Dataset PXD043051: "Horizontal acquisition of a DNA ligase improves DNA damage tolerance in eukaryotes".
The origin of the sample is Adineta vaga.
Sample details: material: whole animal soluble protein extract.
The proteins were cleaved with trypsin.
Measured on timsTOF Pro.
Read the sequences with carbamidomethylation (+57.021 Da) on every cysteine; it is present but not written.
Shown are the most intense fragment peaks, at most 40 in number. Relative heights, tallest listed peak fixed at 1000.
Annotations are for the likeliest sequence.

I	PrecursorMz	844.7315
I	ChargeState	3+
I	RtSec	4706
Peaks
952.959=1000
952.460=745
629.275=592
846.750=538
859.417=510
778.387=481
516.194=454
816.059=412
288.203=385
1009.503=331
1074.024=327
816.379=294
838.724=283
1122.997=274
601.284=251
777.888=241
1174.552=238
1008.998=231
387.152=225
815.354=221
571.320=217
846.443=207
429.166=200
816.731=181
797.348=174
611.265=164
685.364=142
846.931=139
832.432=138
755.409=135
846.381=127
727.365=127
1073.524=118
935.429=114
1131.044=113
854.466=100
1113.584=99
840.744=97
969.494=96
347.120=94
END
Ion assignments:
- 288.203: y2
- 387.152: b4
- 429.166: PSDE internal
- 516.194: b5
- 571.320: y5
- 601.284: a6
- 611.265: b6-H2O
- 629.275: b6
- 685.364: y6
- 727.365: y12(2+)
- 777.888: y13(2+)
- 797.348: b7-H2O
- 815.354: b7
- 832.432: y7
- 838.724: parent-H2O(3+)
- 859.417: y14(2+)
- 952.460: y15(2+)
- 952.959: y15(2+) M+1
- 969.494: y8
- 1008.998: y16(2+)
- 1009.503: y16(2+) M+1
- 1073.524: y17(2+)
- 1122.997: b19(2+)
- 1131.044: y18(2+)
- 1174.552: y19(2+)
Matches:
  SPSDEIWYTQQLDHFNPADIR - firm
Mods: none | Precursor mass error: +0.4 ppm | Matched intensity: 69% | Cleavages seen: 13 of 20 | Source protein: ENT domain-containing protein (BJG266_LOCUS10913, A0A814SR99) | Residues: 50-70 | Observed mass: 2531.173 Da